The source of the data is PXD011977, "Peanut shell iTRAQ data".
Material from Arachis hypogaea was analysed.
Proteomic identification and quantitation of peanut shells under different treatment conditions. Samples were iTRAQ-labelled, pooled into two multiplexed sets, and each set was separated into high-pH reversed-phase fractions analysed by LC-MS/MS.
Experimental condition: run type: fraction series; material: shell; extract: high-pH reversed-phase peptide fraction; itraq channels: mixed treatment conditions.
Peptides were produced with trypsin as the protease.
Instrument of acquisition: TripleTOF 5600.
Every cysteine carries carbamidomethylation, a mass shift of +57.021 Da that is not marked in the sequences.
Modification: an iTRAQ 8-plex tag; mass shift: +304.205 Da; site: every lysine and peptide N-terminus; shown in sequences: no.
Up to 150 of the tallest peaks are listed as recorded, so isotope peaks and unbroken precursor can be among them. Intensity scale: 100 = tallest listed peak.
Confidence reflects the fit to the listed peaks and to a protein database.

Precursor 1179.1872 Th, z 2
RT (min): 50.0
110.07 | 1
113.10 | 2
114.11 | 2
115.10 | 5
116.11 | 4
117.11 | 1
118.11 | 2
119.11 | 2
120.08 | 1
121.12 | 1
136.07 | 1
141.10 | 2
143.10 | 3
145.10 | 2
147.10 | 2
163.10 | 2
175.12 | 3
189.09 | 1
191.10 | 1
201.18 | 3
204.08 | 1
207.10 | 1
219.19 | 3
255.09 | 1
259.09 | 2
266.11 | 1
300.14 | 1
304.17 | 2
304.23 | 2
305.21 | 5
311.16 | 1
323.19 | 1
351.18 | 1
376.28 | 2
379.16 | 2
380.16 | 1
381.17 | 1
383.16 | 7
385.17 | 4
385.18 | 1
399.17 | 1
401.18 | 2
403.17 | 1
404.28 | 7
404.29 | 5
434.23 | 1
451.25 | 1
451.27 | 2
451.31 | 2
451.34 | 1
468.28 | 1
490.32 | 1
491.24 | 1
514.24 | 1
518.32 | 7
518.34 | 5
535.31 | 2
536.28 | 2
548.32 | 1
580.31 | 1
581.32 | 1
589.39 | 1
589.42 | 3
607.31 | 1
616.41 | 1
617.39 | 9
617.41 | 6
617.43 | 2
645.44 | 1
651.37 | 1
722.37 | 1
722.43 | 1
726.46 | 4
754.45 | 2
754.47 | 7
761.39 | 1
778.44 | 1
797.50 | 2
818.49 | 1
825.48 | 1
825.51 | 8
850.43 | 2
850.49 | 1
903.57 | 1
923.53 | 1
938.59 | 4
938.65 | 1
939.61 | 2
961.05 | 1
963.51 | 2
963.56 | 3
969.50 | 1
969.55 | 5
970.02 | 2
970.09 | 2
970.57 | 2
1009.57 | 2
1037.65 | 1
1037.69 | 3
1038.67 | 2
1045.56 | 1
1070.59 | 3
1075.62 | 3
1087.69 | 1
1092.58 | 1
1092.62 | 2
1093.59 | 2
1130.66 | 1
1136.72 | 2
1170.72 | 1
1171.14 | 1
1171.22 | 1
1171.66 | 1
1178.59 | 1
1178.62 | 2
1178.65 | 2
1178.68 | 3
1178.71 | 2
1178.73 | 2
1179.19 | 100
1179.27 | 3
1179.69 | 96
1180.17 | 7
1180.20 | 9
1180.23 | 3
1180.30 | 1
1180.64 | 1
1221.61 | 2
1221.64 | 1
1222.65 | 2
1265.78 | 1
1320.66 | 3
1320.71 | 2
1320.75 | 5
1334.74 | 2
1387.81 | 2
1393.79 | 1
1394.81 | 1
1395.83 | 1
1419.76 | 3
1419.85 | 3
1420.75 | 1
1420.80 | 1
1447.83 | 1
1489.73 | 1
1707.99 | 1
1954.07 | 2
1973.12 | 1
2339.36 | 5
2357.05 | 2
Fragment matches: imm(H) = 110.07, tag reporter = 113.10, tag reporter = 114.11, tag reporter = 115.10, tag reporter = 116.11, tag reporter = 117.11, tag reporter = 118.11, tag reporter = 119.11, tag reporter = 121.12, y1 = 175.12, whole tag = 305.21, internal NVH = 351.18, a1 = 376.28, b1 = 404.28, y3 = 451.27, a2 = 490.32, b2 = 518.32, y4 = 580.31, a3 = 589.39, b3 = 617.39, y6 = 722.37, a4 = 726.46, b4 = 754.45, b5 = 825.48, y7 = 850.43, b6 = 938.59, y8 = 963.51, b7 = 1037.65, y9 = 1092.58, b8 = 1136.72, y10 = 1221.61, y11 = 1320.66, b10 = 1394.81, b10 iso1 = 1395.83, y12 = 1419.76, y17 = 1954.07
Possible sequences:
#1 VNVHALVVEELQAAEYLR, 99%
Mods: only the fixed ones
Molecular formula: C99[13C]7H173N28[15N]O31
Monoisotopic mass: 2356.3057 Da
Error: +22.9 ppm
Share of listed intensity explained: 18%
Cleavages seen: 15 of 17